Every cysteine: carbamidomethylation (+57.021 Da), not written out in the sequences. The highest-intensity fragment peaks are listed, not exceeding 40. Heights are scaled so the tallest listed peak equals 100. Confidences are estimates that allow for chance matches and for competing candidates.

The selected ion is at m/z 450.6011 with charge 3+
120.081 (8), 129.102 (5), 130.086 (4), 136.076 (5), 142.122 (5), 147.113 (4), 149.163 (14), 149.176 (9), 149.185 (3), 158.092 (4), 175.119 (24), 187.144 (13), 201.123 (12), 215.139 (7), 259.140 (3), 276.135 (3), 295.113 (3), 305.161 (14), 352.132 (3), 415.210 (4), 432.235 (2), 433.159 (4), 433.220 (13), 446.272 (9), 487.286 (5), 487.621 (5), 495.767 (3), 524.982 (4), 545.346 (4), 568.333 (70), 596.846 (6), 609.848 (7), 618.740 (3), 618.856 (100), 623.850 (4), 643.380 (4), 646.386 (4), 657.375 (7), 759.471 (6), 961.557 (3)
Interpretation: ITGYRLTVGLTR (confident)
Precursor mass error: -0.9 ppm
Bonds covered: 7 of 11
Precursor neutral mass: 1348.781 Da
Order taken from the database: G3-R5, G9-T11
Annotation: 136.076 is imm. Y | 158.092 is y1-NH3+ | 175.119 is y1+ | 187.144 is a2+ | 201.123 is int TV | 215.139 is b2+ | 259.140 is y2-NH3+ | 446.272 is y4+ | 545.346 is y5+ | 568.333 is y10++ | 609.848 is y11-H2O++ | 618.856 is y11++ | 646.386 is y6+ | 759.471 is y7+

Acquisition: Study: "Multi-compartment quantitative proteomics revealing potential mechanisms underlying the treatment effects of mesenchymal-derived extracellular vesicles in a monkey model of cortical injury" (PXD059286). Organism of origin: Macaca mulatta. The sample: material: depleted plasma; health: cortical injury of primary motor cortex; time: 14 days after injury (before second infusion). enzyme=trypsin. Instrument = Orbitrap Fusion Lumos; fragmentation = HCD.